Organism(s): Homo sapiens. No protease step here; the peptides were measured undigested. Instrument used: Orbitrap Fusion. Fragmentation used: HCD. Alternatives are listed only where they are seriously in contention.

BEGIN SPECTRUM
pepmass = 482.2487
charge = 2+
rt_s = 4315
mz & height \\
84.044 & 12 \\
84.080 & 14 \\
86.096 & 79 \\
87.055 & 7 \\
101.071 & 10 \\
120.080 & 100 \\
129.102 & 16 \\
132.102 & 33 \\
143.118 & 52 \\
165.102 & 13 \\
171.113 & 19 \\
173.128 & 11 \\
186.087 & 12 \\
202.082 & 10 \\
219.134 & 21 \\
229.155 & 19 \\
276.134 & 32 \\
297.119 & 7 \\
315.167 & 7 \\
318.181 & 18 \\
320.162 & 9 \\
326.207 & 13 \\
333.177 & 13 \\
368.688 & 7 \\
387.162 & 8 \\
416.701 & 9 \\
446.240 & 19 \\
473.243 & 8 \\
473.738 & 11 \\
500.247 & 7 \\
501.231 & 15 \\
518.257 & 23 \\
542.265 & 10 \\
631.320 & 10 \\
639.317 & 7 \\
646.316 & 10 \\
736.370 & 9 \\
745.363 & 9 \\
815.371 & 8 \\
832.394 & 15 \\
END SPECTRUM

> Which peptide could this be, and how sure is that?
GLFQGQNSL
Confidence in the match: near certain, 99%
Also possible: none

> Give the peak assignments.
- 132.102: y1 +L
- 219.134: y2 +S
- 333.177: y3 +N
- 518.257: y5 +GQ
- 646.316: y6 +Q
- 171.113: b2 +GL
- 318.181: b3 +F
- 446.240: b4 +Q
- 631.320: b6 +GQ
- 745.363: b7 +N
- 832.394: b8 +S
- 315.167: y3-H2O
- 500.247: y5-H2O
- 501.231: y5-NH3
- 815.371: b8-NH3
- 143.118: a2
- 473.243: p-H2O 2+
- 473.738: p-NH3 2+
- 186.087: internal QG
- 202.082: internal NS
- 276.134: internal FQ
- 387.162: internal GQNS
- 84.044: immonium Q-NH3
- 86.096: immonium L/I
- 87.055: immonium N
- 101.071: immonium Q
- 120.080: immonium F

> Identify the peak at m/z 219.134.
Ion y2 is the peak at m/z 219.134: the last 2 residues (SL), charge 1+.